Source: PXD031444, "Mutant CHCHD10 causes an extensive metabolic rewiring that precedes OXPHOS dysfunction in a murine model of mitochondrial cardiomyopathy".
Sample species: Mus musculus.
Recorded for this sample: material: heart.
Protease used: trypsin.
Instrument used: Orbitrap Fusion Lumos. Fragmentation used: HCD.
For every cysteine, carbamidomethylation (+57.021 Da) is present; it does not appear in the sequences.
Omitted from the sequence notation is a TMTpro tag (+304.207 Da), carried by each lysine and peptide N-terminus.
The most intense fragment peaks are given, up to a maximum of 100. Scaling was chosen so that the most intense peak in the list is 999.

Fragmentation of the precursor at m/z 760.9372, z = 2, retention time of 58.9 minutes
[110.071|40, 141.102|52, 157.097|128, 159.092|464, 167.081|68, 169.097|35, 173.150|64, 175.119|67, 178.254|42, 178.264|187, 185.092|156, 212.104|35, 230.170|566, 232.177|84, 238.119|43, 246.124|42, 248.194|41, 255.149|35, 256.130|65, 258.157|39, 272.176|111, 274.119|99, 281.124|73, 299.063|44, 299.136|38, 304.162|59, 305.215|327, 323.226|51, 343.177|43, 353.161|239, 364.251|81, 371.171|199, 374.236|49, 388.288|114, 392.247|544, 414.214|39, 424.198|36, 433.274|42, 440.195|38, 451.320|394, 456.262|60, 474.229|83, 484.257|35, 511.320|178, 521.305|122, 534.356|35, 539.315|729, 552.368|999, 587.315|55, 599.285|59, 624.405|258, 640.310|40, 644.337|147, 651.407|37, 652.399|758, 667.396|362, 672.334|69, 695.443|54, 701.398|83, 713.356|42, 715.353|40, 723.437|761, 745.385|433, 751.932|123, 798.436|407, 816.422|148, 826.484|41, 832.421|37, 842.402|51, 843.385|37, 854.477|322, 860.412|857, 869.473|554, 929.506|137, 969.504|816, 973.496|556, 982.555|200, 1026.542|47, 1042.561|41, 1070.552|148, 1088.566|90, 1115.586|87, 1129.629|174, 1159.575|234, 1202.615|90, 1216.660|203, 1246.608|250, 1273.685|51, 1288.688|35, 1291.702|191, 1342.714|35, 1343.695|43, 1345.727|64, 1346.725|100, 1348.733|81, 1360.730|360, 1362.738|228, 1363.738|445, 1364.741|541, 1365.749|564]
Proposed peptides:
1. SFIAMDTK - secure
Modified residues: only the fixed ones; Chemical formula: C56[13C]14H115N11[15N]4O19S; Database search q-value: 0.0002; Stretches of unproven order: none
Identified fragments: y2 (552.368), b6 (969.504), b4 (723.437), b3 (652.399), b2 (539.315), y5 (869.473), b1 (392.247), y4 (798.436), y1 (451.320), y3 (667.396), tag ion (305.215), b5 (854.477), a3 (624.405), y6 (982.555), a2 (511.320), y7 (1129.629), b7 (1070.552), precursor-H2O^2 (751.932), b2-H2O (521.305), a1 (364.251), a4 (695.443), a7 (1042.561), a5 (826.484), y2-H2O (534.356)